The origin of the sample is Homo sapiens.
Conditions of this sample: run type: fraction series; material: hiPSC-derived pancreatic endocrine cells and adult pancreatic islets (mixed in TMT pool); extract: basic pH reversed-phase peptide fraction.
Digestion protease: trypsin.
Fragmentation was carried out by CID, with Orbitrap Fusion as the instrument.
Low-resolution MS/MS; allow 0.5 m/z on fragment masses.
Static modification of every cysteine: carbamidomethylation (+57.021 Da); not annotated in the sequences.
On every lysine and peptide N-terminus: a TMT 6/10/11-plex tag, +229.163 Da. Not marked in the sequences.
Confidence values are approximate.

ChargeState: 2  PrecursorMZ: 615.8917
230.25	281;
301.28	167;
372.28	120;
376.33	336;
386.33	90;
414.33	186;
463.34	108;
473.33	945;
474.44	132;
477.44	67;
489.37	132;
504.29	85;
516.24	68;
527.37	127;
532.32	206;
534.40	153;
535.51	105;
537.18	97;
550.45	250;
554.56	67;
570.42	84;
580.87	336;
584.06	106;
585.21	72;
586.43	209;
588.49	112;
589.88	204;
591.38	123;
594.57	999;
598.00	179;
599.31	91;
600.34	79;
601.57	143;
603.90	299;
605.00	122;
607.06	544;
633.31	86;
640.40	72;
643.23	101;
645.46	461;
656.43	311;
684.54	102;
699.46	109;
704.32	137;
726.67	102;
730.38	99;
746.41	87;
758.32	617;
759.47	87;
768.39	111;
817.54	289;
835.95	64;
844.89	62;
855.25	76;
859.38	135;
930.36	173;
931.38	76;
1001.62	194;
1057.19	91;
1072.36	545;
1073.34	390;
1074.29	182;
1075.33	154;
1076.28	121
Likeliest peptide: AACLLPK (75%)
Annotation:
473.33 y2
607.06 precursor-H2O(2+)
645.46 b4
376.33 y1
586.43 y3
532.32 b3
301.28 b1
474.44 y2 13C
372.28 b2
699.46 y4
504.29 a3